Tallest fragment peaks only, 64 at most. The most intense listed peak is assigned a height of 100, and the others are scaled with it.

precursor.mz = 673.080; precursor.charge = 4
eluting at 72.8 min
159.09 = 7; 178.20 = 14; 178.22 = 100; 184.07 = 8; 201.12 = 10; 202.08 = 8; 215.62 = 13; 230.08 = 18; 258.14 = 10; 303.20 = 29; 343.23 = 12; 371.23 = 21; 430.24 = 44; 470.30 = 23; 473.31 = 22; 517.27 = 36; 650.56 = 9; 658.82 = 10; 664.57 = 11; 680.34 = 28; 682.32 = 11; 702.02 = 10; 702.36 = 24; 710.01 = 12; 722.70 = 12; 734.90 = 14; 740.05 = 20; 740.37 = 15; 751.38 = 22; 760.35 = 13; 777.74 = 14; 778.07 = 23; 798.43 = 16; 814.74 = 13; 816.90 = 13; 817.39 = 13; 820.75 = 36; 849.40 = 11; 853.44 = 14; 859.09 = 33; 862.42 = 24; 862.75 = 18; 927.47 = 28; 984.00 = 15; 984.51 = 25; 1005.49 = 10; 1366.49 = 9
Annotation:
y4: 430.24
y4^2: 215.62
y5: 517.27
y6: 680.34
y7: 751.38
y13^2: 798.43
y15^2: 927.47
y16^2: 984.00
y17^3: 702.02
y18^3: 740.05
y19^3: 777.74
y20^3: 820.75
y21^3: 859.09
b2: 230.08
b16^2: 1005.49
a2: 202.08
y19^3 iso1: 778.07
y16^2 iso1: 984.51
Candidate peptides:
  NDELNHLEEEGRFLK(+114.04)AYSPASR	very high
Modifications: a diglycine remnant of ubiquitin on K15; Chemical formula: C115H177N35O40; Monoisotopic mass: 2688.2892 Da; Intensity explained: 44%; Cleavages seen: 12 of 21; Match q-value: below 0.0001; From protein: E3 ubiquitin-protein ligase RNF213 (RNF213, Q63HN8); Taxon: Homo sapiens; Precursor neutral mass: 2688.291 Da; Order taken from the database: E10-K15, P19-R22

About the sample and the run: This sample is of Homo sapiens origin. The sample: strain: HEK293T; material: cells; genotype: mysterin wild type overexpression; extract: K-ε-GG ubiquitin remnant peptide enrichment. Digestion was done with trypsin. The instrument in this experiment was Orbitrap Fusion Lumos; ions were fragmented by HCD.